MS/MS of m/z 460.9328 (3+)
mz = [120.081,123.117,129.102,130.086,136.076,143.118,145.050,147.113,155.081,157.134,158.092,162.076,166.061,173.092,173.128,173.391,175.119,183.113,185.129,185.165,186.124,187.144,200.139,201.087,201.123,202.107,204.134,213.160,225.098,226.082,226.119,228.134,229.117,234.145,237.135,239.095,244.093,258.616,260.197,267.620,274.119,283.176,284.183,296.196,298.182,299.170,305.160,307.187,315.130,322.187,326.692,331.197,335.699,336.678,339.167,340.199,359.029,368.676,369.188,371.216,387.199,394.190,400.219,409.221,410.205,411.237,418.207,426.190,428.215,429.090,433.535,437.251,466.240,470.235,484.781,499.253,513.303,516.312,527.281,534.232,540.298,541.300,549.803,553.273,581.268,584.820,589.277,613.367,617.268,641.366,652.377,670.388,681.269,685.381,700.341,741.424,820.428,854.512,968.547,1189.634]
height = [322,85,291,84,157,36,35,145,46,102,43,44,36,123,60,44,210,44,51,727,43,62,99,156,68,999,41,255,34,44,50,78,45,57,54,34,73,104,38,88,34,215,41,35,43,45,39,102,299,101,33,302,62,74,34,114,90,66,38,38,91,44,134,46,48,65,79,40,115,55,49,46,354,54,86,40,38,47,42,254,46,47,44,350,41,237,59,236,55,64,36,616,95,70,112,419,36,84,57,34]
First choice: VLAENLAGPGKPSK, confident
PTMs: none
Molecular formula: C61H105N17O19
Share of listed intensity explained: 43%
Bond coverage: 11 of 13
Measured neutral mass: 1379.777 Da
Peaks accounted for:
- 129.102: y1-H2O
- 130.086: y1-NH3
- 147.113: y1
- 185.165: a2
- 213.160: b2
- 226.119: internal AGP
- 234.145: y2
- 283.176: internal PGK
- 298.182: y6-H2O^2
- 299.170: internal NLA
- 307.187: y6^2
- 315.130: internal AEN
- 326.692: y7-H2O^2
- 331.197: y3
- 335.699: y7^2
- 340.199: internal GPGK
- 371.216: y8^2
- 428.215: internal LAEN
- 484.781: y10^2
- 516.312: y5
- 527.281: b5
- 540.298: y11-H2O^2
- 584.820: y12^2
- 613.367: y6
- 641.366: y13^2
- 652.377: y7-H2O
- 670.388: y7
- 741.424: y8
- 854.512: y9
- 968.547: y10

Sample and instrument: Recorded for this sample: organism: human gut microbiota; material: fecal microbes (stool). The digesting enzyme was trypsin. Precursors were fragmented using HCD; instrument: Orbitrap Fusion.